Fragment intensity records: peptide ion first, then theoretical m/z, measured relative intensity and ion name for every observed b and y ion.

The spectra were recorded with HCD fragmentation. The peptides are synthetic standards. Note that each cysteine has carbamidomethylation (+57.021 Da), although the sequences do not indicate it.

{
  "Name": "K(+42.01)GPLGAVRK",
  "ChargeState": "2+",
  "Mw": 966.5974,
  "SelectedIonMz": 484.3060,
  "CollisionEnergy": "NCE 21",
  "peaks": [[821.499,13,"b8"],[797.499,40,"y8"],[740.478,100,"y7"],[643.425,8,"y6"],[566.330,7,"b6"],[530.341,87,"y5"],[495.293,11,"b5"],[473.319,8,"y4"],[438.271,24,"b4"],[411.253,29,"b8^2+"],[399.253,12,"y8^2+"],[370.742,99,"y7^2+"],[325.187,7,"b3"],[303.214,10,"y2"],[228.134,67,"b2"],[147.113,24,"y1"]]
}

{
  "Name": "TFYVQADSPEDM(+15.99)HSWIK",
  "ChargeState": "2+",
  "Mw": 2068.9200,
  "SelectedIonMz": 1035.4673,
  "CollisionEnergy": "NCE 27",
  "peaks": [[1658.748,7,"y14"],[1624.658,1,"b14"],[1559.679,20,"y13"],[1537.626,3,"b13"],[1431.621,38,"y12"],[1360.584,36,"y11"],[1253.532,3,"b11"],[1245.557,39,"y10"],[1158.525,41,"y9"],[1061.472,3,"y8"],[984.943,3,"y16^2+"],[962.415,3,"b16^2+"],[932.429,7,"y7"],[912.410,17,"b8"],[911.409,24,"y15^2+"],[829.878,21,"y14^2+"],[825.378,11,"b7"],[817.403,13,"y6"],[780.343,16,"y13^2+"],[716.314,1,"y12^2+"],[710.351,11,"b6"],[670.367,8,"y5"],[639.314,14,"b5"],[623.282,3,"y10^2+"],[579.766,1,"y9^2+"],[533.308,12,"y4"],[511.255,34,"b4"],[446.276,9,"y3"],[412.187,100,"b3"],[260.197,11,"y2"],[249.123,61,"b2"],[147.113,8,"y1"]]
}

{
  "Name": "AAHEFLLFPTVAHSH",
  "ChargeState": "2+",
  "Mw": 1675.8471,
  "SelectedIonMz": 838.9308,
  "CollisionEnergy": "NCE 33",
  "peaks": [[1397.721,12,"y12"],[1297.694,3,"b12"],[1268.679,23,"y11"],[1121.610,19,"y10"],[1008.526,26,"y9"],[929.488,23,"b8"],[895.442,38,"y8"],[803.412,1,"y14^2+"],[782.420,39,"b7"],[767.894,6,"y13^2+"],[761.396,2,"b14^2+"],[748.374,69,"y7"],[669.336,63,"b6"],[651.321,10,"y6"],[556.251,66,"b5"],[550.273,11,"y5"],[451.205,31,"y4"],[409.183,85,"b4"],[380.168,45,"y3"],[280.140,100,"b3"],[243.109,46,"y2"],[156.077,43,"y1"]]
}

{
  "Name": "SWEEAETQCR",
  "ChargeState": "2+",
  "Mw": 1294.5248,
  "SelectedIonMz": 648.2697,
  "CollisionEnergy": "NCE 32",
  "peaks": [[1022.421,100,"y8"],[893.378,69,"y7"],[764.336,57,"y6"],[693.298,37,"y5"],[564.256,38,"y4"],[532.204,4,"b4"],[463.208,10,"y3"],[403.161,15,"b3"],[335.150,10,"y2"],[274.119,73,"b2"],[175.119,9,"y1"]]
}

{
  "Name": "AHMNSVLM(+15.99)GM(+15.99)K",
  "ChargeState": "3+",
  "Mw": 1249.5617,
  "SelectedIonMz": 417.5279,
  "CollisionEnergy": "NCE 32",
  "peaks": [[753.371,2,"b7"],[710.358,2,"y6"],[640.287,16,"b6"],[611.289,44,"y5"],[541.219,89,"b5"],[498.205,48,"y4"],[479.218,3,"b9^2+"],[454.187,37,"b4"],[377.189,4,"b7^2+"],[351.170,50,"y3"],[340.144,56,"b3"],[306.148,10,"y5^2+"],[294.148,12,"y2"],[271.113,10,"b5^2+"],[249.606,2,"y4^2+"],[209.103,100,"b2"],[147.113,32,"y1"]]
}

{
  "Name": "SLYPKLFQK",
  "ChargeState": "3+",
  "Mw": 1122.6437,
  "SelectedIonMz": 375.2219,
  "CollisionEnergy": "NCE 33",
  "peaks": [[760.472,91,"y6"],[663.419,75,"y5"],[535.324,89,"y4"],[462.271,19,"y7^2+"],[422.240,68,"y3"],[380.739,100,"y6^2+"],[332.213,11,"y5^2+"],[275.171,23,"y2"],[201.123,46,"b2"],[147.113,93,"y1"]]
}

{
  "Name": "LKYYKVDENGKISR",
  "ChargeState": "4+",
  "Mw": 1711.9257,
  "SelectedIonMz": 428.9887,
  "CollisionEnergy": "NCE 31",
  "peaks": [[1017.532,6,"y9"],[918.464,9,"y8"],[803.437,4,"y7"],[736.381,10,"y12^2+"],[696.408,2,"b5"],[674.394,7,"y6"],[654.849,21,"y11^2+"],[605.809,4,"b10^2+"],[573.317,48,"y10^2+"],[568.313,3,"b4"],[560.352,27,"y5"],[533.954,42,"y13^3+"],[509.270,38,"y9^2+"],[503.330,10,"y4"],[491.256,56,"y12^3+"],[459.736,45,"y8^2+"],[455.755,1,"b7^2+"],[436.902,12,"y11^3+"],[405.250,11,"b3"],[402.222,17,"y7^2+"],[382.547,9,"y10^3+"],[375.235,100,"y3"],[348.708,2,"b5^2+"],[339.849,2,"y9^3+"],[337.701,13,"y6^2+"],[280.679,59,"y5^2+"],[262.151,52,"y2"],[252.169,7,"y4^2+"],[242.186,19,"b2"],[188.121,4,"y3^2+"],[175.119,31,"y1"]]
}

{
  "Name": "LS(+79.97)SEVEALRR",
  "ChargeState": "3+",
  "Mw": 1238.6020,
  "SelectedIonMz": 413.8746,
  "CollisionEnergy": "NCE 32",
  "peaks": [[743.452,10,"y6"],[644.384,21,"y5"],[563.766,2,"y9^2+"],[480.267,83,"y8^2+"],[444.304,6,"y3"],[436.751,51,"y7^2+"],[372.230,100,"y6^2+"],[331.220,5,"y2"],[322.696,26,"y5^2+"],[281.090,6,"b2"],[258.174,54,"y4^2+"],[222.656,3,"y3^2+"],[175.119,81,"y1"]]
}

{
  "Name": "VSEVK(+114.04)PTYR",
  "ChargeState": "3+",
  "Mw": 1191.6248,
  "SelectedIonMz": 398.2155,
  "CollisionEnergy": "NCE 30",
  "peaks": [[877.489,6,"y6"],[778.421,12,"y5"],[536.283,100,"y4"],[439.230,9,"y3"],[415.219,3,"b4"],[389.714,6,"y5^2+"],[338.182,6,"y2"],[316.150,10,"b3"],[268.645,7,"y4^2+"],[187.108,8,"b2"],[175.119,7,"y1"]]
}